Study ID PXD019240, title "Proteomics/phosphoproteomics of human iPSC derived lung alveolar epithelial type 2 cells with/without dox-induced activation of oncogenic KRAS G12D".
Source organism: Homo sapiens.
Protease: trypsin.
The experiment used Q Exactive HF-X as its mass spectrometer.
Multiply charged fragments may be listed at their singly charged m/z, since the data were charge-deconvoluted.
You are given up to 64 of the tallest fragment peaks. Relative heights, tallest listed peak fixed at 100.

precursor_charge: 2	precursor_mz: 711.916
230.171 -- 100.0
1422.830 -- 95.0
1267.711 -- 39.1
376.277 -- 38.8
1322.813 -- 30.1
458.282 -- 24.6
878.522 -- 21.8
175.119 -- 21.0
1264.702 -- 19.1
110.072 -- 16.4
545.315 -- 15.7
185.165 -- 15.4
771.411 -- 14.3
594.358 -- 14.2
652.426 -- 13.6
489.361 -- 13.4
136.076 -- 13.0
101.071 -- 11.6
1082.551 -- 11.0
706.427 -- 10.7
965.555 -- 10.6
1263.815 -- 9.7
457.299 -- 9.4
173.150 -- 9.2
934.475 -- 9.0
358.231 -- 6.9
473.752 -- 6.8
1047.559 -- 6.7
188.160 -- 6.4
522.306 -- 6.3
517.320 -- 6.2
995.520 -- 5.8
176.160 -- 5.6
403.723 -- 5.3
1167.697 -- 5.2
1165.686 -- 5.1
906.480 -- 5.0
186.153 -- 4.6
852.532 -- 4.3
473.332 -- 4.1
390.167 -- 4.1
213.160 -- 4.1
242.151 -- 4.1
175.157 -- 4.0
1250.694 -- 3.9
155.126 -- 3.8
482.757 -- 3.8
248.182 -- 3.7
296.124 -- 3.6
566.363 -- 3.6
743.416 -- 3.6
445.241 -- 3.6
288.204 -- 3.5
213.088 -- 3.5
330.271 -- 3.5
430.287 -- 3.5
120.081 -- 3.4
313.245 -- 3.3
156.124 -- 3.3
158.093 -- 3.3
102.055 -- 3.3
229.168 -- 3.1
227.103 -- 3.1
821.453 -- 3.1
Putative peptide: [TMT6plex]-K[Succinyl]SPEYLK[TMT6plex] (prob. 0.90)
Calculated monoisotopic mass: 1421.8172 Da; Bonds covered: 5 of 6; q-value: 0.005; Protein match: Unconventional myosin-VI (MYO6, Q9UM54); Position in protein: 296-302; Protein's organism: Homo sapiens
Marked peaks: cleaved tag at 230.171 | prec at 1422.830 | y1 at 376.277 | b1 at 458.282 | y5 at 878.522 | b2 at 545.315 | b4 at 771.411 | y3 at 652.426 | y2 at 489.361 | imm Y at 136.076 | y6 at 965.555 | b5 at 934.475 | b6 at 1047.559 | a2 at 517.320 | a5 at 906.480 | int PEY at 390.167 | a4 at 743.416 | a1 at 430.287 | imm E at 102.055